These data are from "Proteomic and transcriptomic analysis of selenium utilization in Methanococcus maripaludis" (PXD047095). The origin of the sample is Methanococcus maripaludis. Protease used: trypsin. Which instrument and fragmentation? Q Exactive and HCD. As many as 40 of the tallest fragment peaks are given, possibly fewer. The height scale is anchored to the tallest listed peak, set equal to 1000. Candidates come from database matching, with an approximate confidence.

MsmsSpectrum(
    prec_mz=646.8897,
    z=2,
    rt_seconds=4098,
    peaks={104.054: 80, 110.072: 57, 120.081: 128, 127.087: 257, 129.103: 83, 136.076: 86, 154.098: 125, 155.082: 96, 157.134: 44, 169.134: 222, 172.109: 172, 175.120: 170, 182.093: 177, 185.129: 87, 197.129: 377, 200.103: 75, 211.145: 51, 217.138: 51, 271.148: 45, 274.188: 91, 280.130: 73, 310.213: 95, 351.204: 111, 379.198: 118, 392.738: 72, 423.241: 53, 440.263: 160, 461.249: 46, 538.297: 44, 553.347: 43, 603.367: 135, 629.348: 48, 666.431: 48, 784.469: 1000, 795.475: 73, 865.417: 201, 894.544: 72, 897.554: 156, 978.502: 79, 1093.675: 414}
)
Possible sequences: {"QAPVIPLITGQR": "very likely"}
Molecular formula: C58H101N17O16
Mass error: +2.8 ppm
Explained intensity: 58%
Cleavages seen: 5 of 11
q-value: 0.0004
Precursor neutral mass: 1291.765 Da
Annotated peaks: internal-PV-CO at 169.134; a2 at 172.109; y1 at 175.120; b2-H2O at 182.093; internal-PV at 197.129; b2 at 200.103; internal-IP at 211.145; b3-NH3 at 280.130; internal-PVI at 310.213; b4-NH3 at 379.198; y7^2 at 392.738; y4 at 461.249; y7 at 784.469; y8 at 897.554; y10 at 1093.675